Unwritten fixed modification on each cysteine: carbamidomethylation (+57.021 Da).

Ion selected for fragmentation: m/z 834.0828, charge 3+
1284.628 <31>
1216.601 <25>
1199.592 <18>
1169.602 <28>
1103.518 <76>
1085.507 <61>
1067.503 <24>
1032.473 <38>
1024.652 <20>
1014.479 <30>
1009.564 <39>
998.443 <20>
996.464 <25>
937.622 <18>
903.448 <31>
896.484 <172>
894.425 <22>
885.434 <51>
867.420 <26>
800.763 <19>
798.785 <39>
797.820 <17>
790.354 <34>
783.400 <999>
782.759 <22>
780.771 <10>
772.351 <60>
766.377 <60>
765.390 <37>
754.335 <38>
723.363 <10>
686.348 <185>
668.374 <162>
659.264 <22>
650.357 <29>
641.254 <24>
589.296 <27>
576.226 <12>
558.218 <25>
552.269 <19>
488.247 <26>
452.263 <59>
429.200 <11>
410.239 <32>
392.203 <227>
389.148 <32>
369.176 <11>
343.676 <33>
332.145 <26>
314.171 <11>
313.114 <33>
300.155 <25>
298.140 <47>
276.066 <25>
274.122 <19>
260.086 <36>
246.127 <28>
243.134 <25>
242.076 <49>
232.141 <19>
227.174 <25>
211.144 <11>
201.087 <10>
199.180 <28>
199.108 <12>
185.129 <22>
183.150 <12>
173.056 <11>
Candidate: DGSASGTTLLEALDCILPPTRPTD [99%]
Error: +4.1 ppm | Explained intensity: 81% | Backbone bonds with an ion: 16 of 23 | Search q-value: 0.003 | Protein match: Elongation factor 1-alpha 1 (Eef1a1, P10126) | Organism: Mus musculus | Neutral mass: 2499.227 Da | Specificity: one end was not made by the enzyme | Stretches of unproven order: D1-G2, A4-T7, T8-L9, P22-D24
Identified fragments: b(2)+ at 173.06; internal-LP-CO at 183.15; internal-AL at 185.13; internal-PT at 199.11; internal-LL-CO at 199.18; internal-EA at 201.09; internal-LP at 211.14; internal-LL at 227.17; b(3)-H2O+ at 242.08; internal-LE at 243.13; internal-CI-CO at 246.13; b(3)+ at 260.09; internal-CI at 274.12; internal-DC at 276.07; internal-ALD at 300.16; b(4)-H2O+ at 313.11; internal-LEA at 314.17; y(3)+ at 332.15; y(6)++ at 343.68; internal-LDC at 389.15; y(7)++ at 392.20; internal-EALD at 429.20; internal-PPTR at 452.26; y(4)+ at 488.25; b(7)-H2O+ at 558.22; b(7)+ at 576.23; y(5)+ at 589.30; b(8)-H2O+ at 659.26; y(6)+ at 686.35; y(7)-H2O+ at 765.39; y(7)-NH3+ at 766.38; b(9)-H2O+ at 772.35; y(7)+ at 783.40; b(9)+ at 790.35; b(10)-H2O+ at 885.43; y(8)+ at 896.48; b(10)+ at 903.45; y(9)+ at 1009.56; b(11)-H2O+ at 1014.48; b(11)+ at 1032.47; b(12)-H2O+ at 1085.51; b(12)+ at 1103.52; y(10)+ at 1169.60; b(13)+ at 1216.60; y(11)+ at 1284.63

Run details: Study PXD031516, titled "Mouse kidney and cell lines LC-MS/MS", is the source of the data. The sample originates from Mus musculus. Recorded for this sample: genotype: wild type. Peptides were produced with trypsin as the protease. Frag. method: HCD.